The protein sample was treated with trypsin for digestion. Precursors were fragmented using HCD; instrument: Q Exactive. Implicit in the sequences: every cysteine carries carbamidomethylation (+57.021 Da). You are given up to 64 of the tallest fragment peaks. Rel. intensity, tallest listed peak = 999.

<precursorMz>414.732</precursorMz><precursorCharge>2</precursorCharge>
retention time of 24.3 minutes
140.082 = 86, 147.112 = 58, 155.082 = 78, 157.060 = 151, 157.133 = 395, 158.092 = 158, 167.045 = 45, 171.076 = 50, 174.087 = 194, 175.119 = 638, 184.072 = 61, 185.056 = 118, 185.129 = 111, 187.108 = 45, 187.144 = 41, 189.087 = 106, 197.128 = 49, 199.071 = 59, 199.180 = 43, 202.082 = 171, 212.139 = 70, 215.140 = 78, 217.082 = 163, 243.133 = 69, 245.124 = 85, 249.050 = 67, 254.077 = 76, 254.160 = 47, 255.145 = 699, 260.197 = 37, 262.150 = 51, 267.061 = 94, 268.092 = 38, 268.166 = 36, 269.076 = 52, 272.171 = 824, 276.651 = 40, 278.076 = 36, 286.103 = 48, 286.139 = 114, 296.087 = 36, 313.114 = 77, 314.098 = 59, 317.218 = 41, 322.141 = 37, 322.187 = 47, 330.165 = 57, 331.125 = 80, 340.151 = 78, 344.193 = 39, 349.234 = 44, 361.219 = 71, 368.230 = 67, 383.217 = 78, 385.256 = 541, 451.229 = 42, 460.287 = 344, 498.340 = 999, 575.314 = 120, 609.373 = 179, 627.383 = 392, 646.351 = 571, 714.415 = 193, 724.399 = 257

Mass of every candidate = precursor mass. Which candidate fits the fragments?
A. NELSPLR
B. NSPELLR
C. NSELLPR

C.

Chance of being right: 0.99
Peaks accounted for:
  158.092 y1-NH3
  174.087 a2
  175.119 y1
  184.072 b2-H2O
  185.056 b2-NH3
  189.087 internal SE-CO
  199.071 internal SE-H2O
  202.082 b2
  215.140 internal EL-CO
  217.082 internal SE
  243.133 internal EL
  254.160 y2-H2O
  255.145 y2-NH3
  272.171 y2
  313.114 b3-H2O
  314.098 b3-NH3
  330.165 internal SEL
  331.125 b3
  368.230 y3-NH3
  385.256 y3
  498.340 y4
  609.373 y5-H2O
  627.383 y5
  714.415 y6